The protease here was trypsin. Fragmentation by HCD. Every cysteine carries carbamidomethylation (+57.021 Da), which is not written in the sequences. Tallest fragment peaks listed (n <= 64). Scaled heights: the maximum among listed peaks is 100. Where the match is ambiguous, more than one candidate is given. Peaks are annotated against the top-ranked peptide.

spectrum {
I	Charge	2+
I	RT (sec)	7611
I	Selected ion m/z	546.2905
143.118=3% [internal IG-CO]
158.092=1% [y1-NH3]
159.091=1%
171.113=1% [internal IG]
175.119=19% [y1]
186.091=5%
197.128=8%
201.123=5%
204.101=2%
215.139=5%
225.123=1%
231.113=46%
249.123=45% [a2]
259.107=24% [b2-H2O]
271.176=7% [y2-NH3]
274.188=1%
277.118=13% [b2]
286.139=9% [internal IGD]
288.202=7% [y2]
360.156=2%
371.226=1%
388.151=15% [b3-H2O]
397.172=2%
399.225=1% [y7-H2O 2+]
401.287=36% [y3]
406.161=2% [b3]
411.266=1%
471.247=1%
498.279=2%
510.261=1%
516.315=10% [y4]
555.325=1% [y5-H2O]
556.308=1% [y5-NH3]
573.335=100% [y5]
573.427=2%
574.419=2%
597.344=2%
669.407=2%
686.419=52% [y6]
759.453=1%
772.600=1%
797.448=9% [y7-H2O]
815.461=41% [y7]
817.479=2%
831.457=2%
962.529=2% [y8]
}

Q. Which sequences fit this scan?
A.
* EFEIGDILR (near certain)

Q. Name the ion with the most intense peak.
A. The peak at m/z 573.335 is assigned to y5, which represents the last 5 residues (GDILR), charge 1+.

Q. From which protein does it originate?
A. HD-hydrolase domain containing protein (Bd3117, Q6MIN6, Bdellovibrio bacteriovorus), residues 61 to 69.